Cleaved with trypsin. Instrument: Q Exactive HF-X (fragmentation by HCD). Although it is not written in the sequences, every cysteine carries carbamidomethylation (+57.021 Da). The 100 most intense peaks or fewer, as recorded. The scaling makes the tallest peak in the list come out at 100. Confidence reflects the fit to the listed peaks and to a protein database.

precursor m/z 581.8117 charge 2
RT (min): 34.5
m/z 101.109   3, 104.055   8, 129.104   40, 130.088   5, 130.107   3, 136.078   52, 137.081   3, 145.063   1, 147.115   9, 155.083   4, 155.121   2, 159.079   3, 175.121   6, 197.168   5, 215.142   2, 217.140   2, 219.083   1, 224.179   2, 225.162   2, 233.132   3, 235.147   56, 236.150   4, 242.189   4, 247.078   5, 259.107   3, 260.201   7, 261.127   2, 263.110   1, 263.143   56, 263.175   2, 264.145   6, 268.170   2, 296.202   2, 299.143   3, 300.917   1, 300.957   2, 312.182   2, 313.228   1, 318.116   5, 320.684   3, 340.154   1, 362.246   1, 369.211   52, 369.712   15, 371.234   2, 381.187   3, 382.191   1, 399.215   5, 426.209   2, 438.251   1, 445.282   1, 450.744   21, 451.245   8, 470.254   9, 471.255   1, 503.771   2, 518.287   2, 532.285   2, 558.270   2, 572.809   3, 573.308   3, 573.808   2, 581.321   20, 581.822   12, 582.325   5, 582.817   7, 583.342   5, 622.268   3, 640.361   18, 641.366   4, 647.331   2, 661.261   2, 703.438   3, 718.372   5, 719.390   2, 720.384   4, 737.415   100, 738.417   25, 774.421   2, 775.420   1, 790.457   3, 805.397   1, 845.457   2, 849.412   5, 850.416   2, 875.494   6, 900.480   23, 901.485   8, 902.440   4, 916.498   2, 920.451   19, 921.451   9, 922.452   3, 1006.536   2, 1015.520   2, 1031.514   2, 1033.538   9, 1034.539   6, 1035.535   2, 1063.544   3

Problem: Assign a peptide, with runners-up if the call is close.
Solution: VYYPGLASHR, probability 0.99

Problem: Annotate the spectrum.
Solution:
136.08,Imm-Y
137.08,Imm-Y M+1
155.08,int(PG)
159.08,int(AS)
175.12,y1
233.13,int(YP-28)
235.15,a2
236.15,a2 M+1
261.13,int(YP)
263.14,b2
264.15,b2 M+1
268.17,int(PGL)
312.18,y2
320.68,y6(2+)
369.21,y7(2+)
369.71,y7(2+) M+1
399.22,y3
426.21,b3
450.74,y8(2+)
451.25,y8(2+) M+1
470.25,y4
471.26,y4 M+1
572.81,parent-18(2+)
573.31,parent-18(2+) M+1
573.81,parent-18(2+) M+2
640.36,y6
641.37,y6 M+1
720.38,y7-17
737.42,y7
738.42,y7 M+1
900.48,y8
901.49,y8 M+1
1063.54,y9

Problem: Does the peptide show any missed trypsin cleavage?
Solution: Count: 0.

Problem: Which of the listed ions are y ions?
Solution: y1, y2, y3, y4, y6, y7, y8 and y9.

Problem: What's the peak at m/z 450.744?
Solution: m/z 450.744 = y8(2+); the last 8 residues (YPGLASHR), charge 2+.